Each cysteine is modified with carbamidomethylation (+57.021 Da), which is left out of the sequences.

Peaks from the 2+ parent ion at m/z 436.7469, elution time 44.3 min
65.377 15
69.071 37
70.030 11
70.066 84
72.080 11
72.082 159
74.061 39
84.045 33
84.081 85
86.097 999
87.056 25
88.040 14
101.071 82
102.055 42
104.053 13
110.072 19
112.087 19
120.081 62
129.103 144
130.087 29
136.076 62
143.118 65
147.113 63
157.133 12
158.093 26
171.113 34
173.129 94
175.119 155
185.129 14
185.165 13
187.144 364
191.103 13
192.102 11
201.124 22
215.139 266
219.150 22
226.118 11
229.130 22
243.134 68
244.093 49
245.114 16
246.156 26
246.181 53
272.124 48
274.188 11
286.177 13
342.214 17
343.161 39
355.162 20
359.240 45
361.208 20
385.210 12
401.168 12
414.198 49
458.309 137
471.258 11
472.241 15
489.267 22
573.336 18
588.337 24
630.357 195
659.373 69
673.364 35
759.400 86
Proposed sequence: IEGDVIAR
How sure: confident, 99%
Calculated mass: 871.4763 Da
Observed mass: 871.479 Da
Specificity: one end was not made by the enzyme
Peak annotations:
65.377 15 unknown
69.071 37 unknown
70.030 11 unknown
70.066 84 unknown
72.080 11 unknown
72.082 159 imm V
74.061 39 unknown
84.045 33 imm E-H2O
84.081 85 unknown
86.097 999 imm L/I
87.056 25 unknown
88.040 14 imm D
101.071 82 unknown
102.055 42 imm E
104.053 13 unknown
110.072 19 unknown
112.087 19 imm R-NH3
120.081 62 unknown
129.103 144 unknown
130.087 29 unknown
136.076 62 unknown
143.118 65 unknown
147.113 63 unknown
157.133 12 int. IA-CO
158.093 26 y1-NH3+
171.113 34 unknown
173.129 94 unknown
175.119 155 y1+
185.129 14 int. IA
185.165 13 unknown
187.144 364 unknown
191.103 13 unknown
192.102 11 unknown
201.124 22 unknown
215.139 266 a2+
219.150 22 unknown
226.118 11 unknown
229.130 22 y2-NH3+
243.134 68 b2+
244.093 49 unknown
245.114 16 unknown
246.156 26 y2+
246.181 53 unknown
272.124 48 int. GDV
274.188 11 unknown
286.177 13 unknown
342.214 17 y3-NH3+
343.161 39 unknown
355.162 20 unknown
359.240 45 y3+
361.208 20 unknown
385.210 12 int. GDVI
401.168 12 int. EGDV
414.198 49 unknown
458.309 137 y4+
471.258 11 unknown
472.241 15 unknown
489.267 22 unknown
573.336 18 y5+
588.337 24 unknown
630.357 195 y6+
659.373 69 unknown
673.364 35 unknown
759.400 86 y7+

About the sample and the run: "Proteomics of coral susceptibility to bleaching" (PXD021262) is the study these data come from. The sample: organism: Montipora capitata; material: coral tissue and skeletal matrix. The protease used was trypsin. Tandem mass spectra were obtained on Q Exactive by means of HCD fragmentation.